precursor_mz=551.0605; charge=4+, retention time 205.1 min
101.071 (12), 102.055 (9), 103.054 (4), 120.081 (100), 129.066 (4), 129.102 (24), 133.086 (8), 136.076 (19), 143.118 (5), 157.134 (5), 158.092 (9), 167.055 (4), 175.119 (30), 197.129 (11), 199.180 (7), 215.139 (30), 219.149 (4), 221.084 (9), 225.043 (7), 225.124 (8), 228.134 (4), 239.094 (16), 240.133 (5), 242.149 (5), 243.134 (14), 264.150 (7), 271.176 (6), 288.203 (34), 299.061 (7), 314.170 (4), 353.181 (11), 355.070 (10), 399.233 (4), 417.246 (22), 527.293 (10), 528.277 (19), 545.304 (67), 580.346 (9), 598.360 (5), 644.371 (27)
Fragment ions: y1 +R = 175.12, y2 +L = 288.20, y3 +E = 417.25, y4 +Q = 545.30, y5 +V = 644.37, b2 +EL = 243.13, b5 +QKV = 598.36, y1-17 = 158.09, y2-17 = 271.18, y3-18 = 399.23, y4-18 = 527.29, y4-17 = 528.28, y4-18^2 = 264.15, b2-18 = 225.12, b3-18 = 353.18, b5-18 = 580.35, a1 = 102.06, a2 = 215.14, internal VQ = 228.13, internal LQ = 242.15, internal IEA = 314.17, immonium Q = 101.07, immonium F = 120.08
Proposed sequence: ELQKVKEEIIEAFVQELR, 0.90
Modifications: none; Precursor mass error: +1.2 ppm; Intensity explained: 75%; Backbone bonds with an ion: 7 of 17; Source protein: Vasodilator-stimulated phosphoprotein (VASP, P50552); Residues: 358-375; Organism: Homo sapiens; Order not fixed by the main ion series: E1-L2, Q3-V5, K6-F13

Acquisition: organism=Homo sapiens. Recorded for this sample: material: peripheral blood mononuclear cells; treatment: inflammatory stimulation plus dexamethasone; extract: nuclear proteins; method: Q Exactive LC-MS/MS. Peptides were generated by digestion with trypsin. The peptide ions were fragmented by HCD.